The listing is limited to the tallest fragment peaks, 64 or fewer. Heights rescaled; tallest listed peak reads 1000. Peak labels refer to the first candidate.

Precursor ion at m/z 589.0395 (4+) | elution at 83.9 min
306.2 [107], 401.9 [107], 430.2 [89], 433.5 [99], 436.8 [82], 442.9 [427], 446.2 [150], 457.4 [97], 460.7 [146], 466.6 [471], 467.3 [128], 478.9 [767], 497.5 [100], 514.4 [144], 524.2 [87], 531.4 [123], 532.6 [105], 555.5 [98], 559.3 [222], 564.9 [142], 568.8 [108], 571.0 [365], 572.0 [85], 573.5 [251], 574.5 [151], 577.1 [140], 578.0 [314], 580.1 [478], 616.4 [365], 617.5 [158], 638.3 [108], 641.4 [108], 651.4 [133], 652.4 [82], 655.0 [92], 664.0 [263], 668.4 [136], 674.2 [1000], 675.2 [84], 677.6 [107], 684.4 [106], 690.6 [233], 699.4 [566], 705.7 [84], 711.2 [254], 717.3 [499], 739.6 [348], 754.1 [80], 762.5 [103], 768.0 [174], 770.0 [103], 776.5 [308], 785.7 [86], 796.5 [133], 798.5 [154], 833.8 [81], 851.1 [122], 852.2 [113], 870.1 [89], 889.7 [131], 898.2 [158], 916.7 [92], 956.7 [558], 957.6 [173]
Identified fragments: 446.2 y4; 559.3 y5; 616.4 y6; 956.7 y9; 478.9 y9^2+; 514.4 y10^2+; 739.6 y14^2+; 796.5 y15^2+; 889.7 y17^2+; 674.2 y19^3+; 717.3 y20^3+; 467.3 b8^2+; 664.0 b11^2+; 442.9 b11^3+; 699.4 b12^2+; 466.6 b12^3+; 776.5 b14^2+; 580.1 b15^3+; 898.2 b16^2+; 306.2 a2; 531.4 b9^2+ or y15^3+; 617.5 y6 13C; 957.6 y9 13C
Call: (+57.02)-FENKDANGQQHAPGWGLDALK - favoured

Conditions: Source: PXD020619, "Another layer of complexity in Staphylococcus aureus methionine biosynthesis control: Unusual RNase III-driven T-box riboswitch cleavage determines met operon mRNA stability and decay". The sample is from Staphylococcus aureus subsp. aureus str. Newman. The sample was digested using trypsin. Fragmented by CID. The fragment scans are low resolution (about ±0.5 m/z).